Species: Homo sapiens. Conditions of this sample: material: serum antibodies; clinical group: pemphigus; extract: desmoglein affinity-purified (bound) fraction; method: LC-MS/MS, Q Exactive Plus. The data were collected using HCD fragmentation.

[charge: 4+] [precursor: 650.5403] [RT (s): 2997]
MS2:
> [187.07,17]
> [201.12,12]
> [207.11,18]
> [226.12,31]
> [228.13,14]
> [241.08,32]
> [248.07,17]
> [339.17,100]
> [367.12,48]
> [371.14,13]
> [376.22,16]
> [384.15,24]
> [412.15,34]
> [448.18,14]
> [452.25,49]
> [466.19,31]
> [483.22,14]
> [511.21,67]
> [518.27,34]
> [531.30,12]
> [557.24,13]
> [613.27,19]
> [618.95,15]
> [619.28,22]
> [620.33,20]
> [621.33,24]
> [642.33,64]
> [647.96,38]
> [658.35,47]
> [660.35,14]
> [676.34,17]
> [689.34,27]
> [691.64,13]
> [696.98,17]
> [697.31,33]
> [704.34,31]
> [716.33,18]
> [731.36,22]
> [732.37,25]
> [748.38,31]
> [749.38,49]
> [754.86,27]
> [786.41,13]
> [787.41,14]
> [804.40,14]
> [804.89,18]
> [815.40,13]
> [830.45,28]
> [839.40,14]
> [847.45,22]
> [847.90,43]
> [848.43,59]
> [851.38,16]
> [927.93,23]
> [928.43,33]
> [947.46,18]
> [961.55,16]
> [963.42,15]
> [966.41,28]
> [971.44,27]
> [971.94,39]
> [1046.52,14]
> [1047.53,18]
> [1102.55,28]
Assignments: {"y5(3+)": 226.12, "b2": 241.08, "y3": 376.22, "a4": 384.15, "b4": 412.15, "a5": 483.22, "b5": 511.21, "y15(3+)": 618.95, "y15(3+) isotope": 619.28, "y16(3+)": 647.96, "y5": 676.34, "y11(2+)": 689.34, "y17(3+)": 696.98, "y17(3+) isotope": 697.31, "y12(2+)": 754.86, "y13(2+)": 804.40, "y13(2+) isotope": 804.89, "y14-NH3(2+)": 839.40, "y14(2+)": 847.90, "y15(2+)": 927.93, "y15(2+) isotope": 928.43, "y16(2+)": 971.44, "y16(2+) isotope": 971.94}
Candidates:
1. (pyro)-QEGNVFSC(cam)SVMHEALHNHYTQK (prob. 99%)
Modifications: cyclisation to pyroglutamate on the N-terminus and carbamidomethylation on C8; Molecular formula: C111H163N33O36S2; Share of listed intensity explained: 37%; Cleavages seen: 11 of 21; Protein: Immunoglobulin heavy constant gamma 4 (IGHG4, P01861); Position in protein: 298-319; Organism: Homo sapiens; Precursor neutral mass: 2598.132 Da